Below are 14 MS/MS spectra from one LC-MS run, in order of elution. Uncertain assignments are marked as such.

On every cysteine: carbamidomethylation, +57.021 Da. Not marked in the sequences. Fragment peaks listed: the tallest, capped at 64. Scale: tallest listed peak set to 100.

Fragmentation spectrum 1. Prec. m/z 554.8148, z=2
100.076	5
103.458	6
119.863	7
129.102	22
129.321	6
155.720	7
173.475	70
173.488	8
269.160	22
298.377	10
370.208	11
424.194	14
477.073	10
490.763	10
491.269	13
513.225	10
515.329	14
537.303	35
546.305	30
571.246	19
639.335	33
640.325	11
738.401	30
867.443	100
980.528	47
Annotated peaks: 639.335 is y5 | 738.401 is y6 | 867.443 is y7 | 980.528 is y8 | 490.763 is y8++ | 546.305 is precursor-NH3++
Matches:
* KIEVQQHAR	0.99
PTMs: none
Share of listed intensity explained: 45%
Residues the ladder does not order: Q5-R9

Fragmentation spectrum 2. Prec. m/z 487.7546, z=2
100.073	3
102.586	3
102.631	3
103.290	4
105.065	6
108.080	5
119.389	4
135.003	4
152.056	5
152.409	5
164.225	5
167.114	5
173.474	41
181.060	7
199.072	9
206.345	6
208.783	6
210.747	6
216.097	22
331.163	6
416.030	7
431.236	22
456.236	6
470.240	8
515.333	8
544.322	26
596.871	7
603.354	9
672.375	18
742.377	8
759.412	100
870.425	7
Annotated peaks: 431.236 is y4 | 544.322 is y5 | 672.375 is y6 | 759.412 is y7 | 216.097 is b2 | 742.377 is y7-NH3 | 199.072 is b2-NH3
Matches:
* SQSQINAAR	0.99
PTMs: none
Share of listed intensity explained: 53%
Residues the ladder does not order: S1-Q2, N6-R9

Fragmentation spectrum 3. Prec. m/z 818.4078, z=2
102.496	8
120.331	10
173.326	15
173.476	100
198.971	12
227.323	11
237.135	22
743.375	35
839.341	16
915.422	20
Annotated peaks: 743.375 is y6 | 915.422 is y8 | 237.135 is b2
Matches:
* HVNSVLAGDPDLQDR	0.60

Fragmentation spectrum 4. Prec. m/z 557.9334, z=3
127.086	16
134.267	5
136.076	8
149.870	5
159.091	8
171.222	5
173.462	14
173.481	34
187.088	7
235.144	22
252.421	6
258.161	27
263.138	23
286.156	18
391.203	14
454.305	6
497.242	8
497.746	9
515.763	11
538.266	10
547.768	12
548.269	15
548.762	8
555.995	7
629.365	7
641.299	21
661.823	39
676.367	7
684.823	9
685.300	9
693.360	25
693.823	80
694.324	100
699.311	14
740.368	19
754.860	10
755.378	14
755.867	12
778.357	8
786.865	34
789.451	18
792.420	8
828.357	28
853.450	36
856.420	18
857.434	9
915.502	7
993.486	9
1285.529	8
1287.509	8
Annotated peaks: 693.360 is y7 | 856.420 is y8 | 993.486 is y9 | 497.242 is y9++ | 547.768 is y10++ | 693.823 is y12++ | 786.865 is y13++ | 286.156 is b2 | 629.365 is y7-CH4SO | 792.420 is y8-CH4SO | 661.823 is y12-CH4SO++ | 684.823 is y12-H2O++ | 685.300 is y12-NH3++ | 754.860 is y13-CH4SO++ | 778.357 is y13-NH3++ | 258.161 is a2 | 136.076 is imm. Y | 159.091 is imm. W | 497.746 is y9++ isotope | 548.269 is y10++ isotope | 694.324 is y12++ isotope
Matches:
* VWYETHYGVVM[+15.9949]GSK	0.90
PTMs: oxidation on M11
Share of listed intensity explained: 54%
Residues the ladder does not order: Y3-E4, G8-K14

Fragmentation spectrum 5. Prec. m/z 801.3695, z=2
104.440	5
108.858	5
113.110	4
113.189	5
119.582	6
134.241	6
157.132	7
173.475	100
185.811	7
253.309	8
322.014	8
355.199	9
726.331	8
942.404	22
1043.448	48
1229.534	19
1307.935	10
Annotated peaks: 726.331 is y6 | 942.404 is y8 | 1043.448 is y9 | 1229.534 is y10 | 355.199 is b4-H2O | 157.132 is a2
Matches:
* ALSTWTSESAYEEK	0.90
PTMs: none
Share of listed intensity explained: 41%
Residues the ladder does not order: A1-T4, S7-E8, S9-K14

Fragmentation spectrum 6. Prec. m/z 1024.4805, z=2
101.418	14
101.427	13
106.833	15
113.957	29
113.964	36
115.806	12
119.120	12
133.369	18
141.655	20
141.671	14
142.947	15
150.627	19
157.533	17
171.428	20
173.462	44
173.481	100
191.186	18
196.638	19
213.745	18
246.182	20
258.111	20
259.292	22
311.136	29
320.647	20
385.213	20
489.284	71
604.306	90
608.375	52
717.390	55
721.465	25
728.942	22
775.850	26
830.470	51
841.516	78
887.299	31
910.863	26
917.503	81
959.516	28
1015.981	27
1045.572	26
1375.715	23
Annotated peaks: 489.284 is y4 | 604.306 is y5 | 717.390 is y6 | 830.470 is y7 | 917.503 is y8 | 1045.572 is y9 | 258.111 is b2 | 385.213 is y3-NH3 | 311.136 is b3-H2O | 1015.981 is precursor-NH3++
Matches:
* EQAESESNQQSLIDSLNR	0.90
PTMs: none
Share of listed intensity explained: 36%
Residues the ladder does not order: E1-Q2, A3-Q9, S15-R18

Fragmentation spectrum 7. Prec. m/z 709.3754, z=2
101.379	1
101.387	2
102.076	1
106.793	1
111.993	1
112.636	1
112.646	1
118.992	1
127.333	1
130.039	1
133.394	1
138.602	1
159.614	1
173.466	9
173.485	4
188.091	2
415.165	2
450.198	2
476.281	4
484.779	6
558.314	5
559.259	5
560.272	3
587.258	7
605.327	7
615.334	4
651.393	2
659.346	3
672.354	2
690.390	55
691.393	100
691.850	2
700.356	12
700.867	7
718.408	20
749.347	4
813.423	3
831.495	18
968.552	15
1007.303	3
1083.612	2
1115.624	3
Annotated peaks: 476.281 is y4 | 605.327 is y5 | 718.408 is y6 | 831.495 is y7 | 968.552 is y8 | 484.779 is y8++ | 1115.624 is y9 | 558.314 is y9++ | 615.334 is y10++ | 450.198 is b4 | 587.258 is b5 | 813.423 is b7 | 559.259 is a5 | 700.867 is precursor-NH3++
Matches:
* TSNFHIIESTLR	0.99
PTMs: none
Share of listed intensity explained: 33%
Residues the ladder does not order: T1-S2, S9-R12

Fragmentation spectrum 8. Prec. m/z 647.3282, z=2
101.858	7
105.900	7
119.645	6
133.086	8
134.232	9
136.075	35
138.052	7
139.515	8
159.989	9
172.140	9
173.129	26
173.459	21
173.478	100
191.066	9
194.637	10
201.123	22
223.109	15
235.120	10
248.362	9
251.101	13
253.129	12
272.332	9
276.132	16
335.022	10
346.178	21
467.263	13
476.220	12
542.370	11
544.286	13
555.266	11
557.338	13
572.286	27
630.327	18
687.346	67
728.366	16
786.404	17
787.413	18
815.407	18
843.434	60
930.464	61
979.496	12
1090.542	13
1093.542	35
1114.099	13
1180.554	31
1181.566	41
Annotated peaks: 253.129 is y2 | 467.263 is y4 | 630.327 is y5 | 687.346 is y6 | 786.404 is y7 | 843.434 is y8 | 930.464 is y9 | 1093.542 is y10 | 1180.554 is y11 | 201.123 is b2 | 235.120 is y2-H2O | 346.178 is b3-H2O | 173.129 is a2 | 223.109 is int SY-CO | 251.101 is int SY | 136.075 is imm. Y | 1181.566 is y11 isotope
Matches:
* ISYSGVGYLTHP	0.99
PTMs: none
Share of listed intensity explained: 53%
Residues the ladder does not order: L9-T10, H11-P12

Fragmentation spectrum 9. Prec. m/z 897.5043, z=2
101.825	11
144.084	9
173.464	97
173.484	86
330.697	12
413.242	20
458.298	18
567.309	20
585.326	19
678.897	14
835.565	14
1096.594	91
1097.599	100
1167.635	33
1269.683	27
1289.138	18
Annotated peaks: 458.298 is y4 | 1096.594 is y10 | 1167.635 is y11 | 413.242 is b4 | 1097.599 is y10 isotope
Matches:
* ILADLTAPTPQNTPLTK	0.90
PTMs: none
Share of listed intensity explained: 45%
Residues the ladder does not order: I1-D4, L5-T6, P8-T13, P14-K17

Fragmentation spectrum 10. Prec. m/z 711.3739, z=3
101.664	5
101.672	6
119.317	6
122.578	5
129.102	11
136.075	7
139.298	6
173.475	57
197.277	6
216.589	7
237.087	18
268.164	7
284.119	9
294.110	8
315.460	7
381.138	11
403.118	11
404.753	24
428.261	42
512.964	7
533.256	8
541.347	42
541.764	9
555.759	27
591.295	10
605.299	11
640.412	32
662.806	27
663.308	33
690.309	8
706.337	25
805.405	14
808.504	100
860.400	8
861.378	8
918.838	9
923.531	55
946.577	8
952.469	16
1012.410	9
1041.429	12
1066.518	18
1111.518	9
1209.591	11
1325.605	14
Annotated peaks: 428.261 is y4 | 541.347 is y5 | 640.412 is y6 | 808.504 is y8 | 404.753 is y8++ | 923.531 is y9 | 555.759 is b9++ | 1209.591 is b10 | 605.299 is b10++ | 662.806 is b11++ | 268.164 is int PAV | 136.075 is imm. Y | 663.308 is b11++ isotope
Matches:
* KFDKDPESYVDPAVLGVPR	0.90
PTMs: none
Share of listed intensity explained: 53%
Residues the ladder does not order: K1-Y9, P12-A13, G16-R19

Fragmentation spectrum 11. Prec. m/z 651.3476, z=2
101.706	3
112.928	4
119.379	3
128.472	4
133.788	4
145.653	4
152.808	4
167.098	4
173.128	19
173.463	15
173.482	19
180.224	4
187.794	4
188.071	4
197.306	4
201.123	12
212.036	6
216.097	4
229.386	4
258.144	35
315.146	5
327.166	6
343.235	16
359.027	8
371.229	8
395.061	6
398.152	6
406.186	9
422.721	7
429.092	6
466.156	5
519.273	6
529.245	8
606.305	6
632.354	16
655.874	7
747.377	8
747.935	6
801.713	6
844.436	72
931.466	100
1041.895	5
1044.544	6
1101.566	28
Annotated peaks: 406.186 is y3 | 519.273 is y4 | 632.354 is y5 | 747.377 is y6 | 844.436 is y7 | 422.721 is y7++ | 931.466 is y8 | 1044.544 is y9 | 1101.566 is y10 | 201.123 is b2 | 258.144 is b3 | 371.229 is b4 | 173.128 is a2 | 343.235 is a4
Matches:
* SLGISPDLIACR	0.99
PTMs: only the fixed ones
Share of listed intensity explained: 67%
Residues the ladder does not order: S1-L2, A10-R12

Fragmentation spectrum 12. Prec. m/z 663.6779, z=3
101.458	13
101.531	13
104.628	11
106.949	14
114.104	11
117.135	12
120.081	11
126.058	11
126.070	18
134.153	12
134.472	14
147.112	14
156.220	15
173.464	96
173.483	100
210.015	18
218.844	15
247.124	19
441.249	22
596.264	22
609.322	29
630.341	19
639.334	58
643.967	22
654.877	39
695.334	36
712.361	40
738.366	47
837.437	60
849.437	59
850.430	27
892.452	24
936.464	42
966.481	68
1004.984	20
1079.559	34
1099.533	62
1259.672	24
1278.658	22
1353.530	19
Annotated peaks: 147.112 is y1 | 609.322 is y5 | 738.366 is y6 | 837.437 is y7 | 966.481 is y8 | 1079.559 is y9 | 639.334 is y11++ | 712.361 is b7 | 936.464 is y17-H2O++ | 596.264 is b6-NH3 | 695.334 is b7-NH3 | 892.452 is b9-H2O
Matches:
* VLDNNGVPTIEVEYLGEK	0.90
PTMs: none
Share of listed intensity explained: 39%
Residues the ladder does not order: V1-V7, P8-T9, Y14-E17

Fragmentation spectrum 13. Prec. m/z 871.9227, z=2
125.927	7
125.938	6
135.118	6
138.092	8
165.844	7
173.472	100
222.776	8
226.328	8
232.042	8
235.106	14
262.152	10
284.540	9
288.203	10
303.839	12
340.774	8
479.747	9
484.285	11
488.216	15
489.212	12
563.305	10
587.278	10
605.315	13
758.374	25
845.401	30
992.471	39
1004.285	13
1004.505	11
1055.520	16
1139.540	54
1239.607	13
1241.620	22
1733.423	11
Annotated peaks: 288.203 is y2 | 758.374 is y6 | 845.401 is y7 | 992.471 is y8 | 1139.540 is y9 | 235.106 is b2 | 488.216 is b5-NH3 | 587.278 is b6-NH3
Matches:
* YAVGNVFFSPEEDIR	0.90
PTMs: none
Share of listed intensity explained: 37%
Residues the ladder does not order: Y1-A2, V3-V6, P10-D13, I14-R15

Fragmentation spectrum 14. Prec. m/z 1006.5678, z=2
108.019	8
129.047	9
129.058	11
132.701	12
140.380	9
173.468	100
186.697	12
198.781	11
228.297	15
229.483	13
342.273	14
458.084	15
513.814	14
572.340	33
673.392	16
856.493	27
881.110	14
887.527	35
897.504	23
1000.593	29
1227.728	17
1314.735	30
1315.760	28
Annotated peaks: 572.340 is y5 | 673.392 is y6 | 887.527 is y8 | 1000.593 is y9 | 1227.728 is y11 | 897.504 is y17-H2O++
Matches:
* LSTPEAVSNIILTTPTNLK	0.90
PTMs: none
Share of listed intensity explained: 31%
Residues the ladder does not order: L1-S8, N9-I10, L12-T13, P15-K19

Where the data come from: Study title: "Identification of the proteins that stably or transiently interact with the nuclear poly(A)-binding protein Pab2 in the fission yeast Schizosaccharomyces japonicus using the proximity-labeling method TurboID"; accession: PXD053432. Organism(s): Schizosaccharomyces japonicus. The sample: material: vegetative cells; genotype: parental strain (untagged); treatment: no bait (parental control); extract: streptavidin enrichment of biotinylated proteins. Protein cleavage by trypsin. Peptides were fragmented with HCD and the spectra were recorded on Orbitrap Fusion.